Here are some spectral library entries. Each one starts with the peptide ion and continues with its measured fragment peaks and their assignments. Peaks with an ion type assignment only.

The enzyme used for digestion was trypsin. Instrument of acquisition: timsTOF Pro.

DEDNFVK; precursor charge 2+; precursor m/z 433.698
peak 246.18 / 49 "y2"
peak 393.25 / 41 "y3"
peak 507.29 / 25 "y4"
peak 622.32 / 100 "y5"
Match confidence: probable